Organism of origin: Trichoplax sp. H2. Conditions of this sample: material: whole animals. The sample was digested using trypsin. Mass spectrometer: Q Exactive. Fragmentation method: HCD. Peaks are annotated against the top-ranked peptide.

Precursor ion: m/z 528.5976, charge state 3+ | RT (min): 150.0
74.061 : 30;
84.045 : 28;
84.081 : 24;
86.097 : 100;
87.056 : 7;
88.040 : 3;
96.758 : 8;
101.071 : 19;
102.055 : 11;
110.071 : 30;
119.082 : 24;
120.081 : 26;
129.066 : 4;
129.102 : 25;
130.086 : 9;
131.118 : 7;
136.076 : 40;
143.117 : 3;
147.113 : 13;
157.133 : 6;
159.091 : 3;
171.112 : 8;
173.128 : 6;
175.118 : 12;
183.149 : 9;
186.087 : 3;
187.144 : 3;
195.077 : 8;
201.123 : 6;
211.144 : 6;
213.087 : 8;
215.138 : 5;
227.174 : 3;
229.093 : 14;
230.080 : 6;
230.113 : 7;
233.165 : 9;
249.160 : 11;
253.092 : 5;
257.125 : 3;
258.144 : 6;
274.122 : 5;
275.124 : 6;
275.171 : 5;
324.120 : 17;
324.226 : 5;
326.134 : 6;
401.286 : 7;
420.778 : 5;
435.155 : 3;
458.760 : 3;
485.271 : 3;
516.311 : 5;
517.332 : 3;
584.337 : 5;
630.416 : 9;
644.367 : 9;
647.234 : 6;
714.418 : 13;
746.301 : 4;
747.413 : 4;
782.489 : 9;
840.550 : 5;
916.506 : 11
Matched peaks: 175.118: y1, 401.286: y3, 516.311: y4, 916.506: y8, 458.760: y8^2+, 230.113: b2, 213.087: b2-17, 74.061: a1, 84.045: imm(Q-17), 86.097: imm(L/I), 88.040: imm(D), 101.071: imm(Q), 110.071: imm(H), 159.091: imm(W)
Assignment: TQWDHPTTTDILR (probable)
Mods: none; Calculated monoisotopic mass: 1582.7740 Da; Error: -1.9 ppm; Intensity explained: 38%; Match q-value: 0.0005; Precursor neutral mass: 1582.771 Da; Order not shown by the fragments: T1-Q2, W3-H5, P6-T9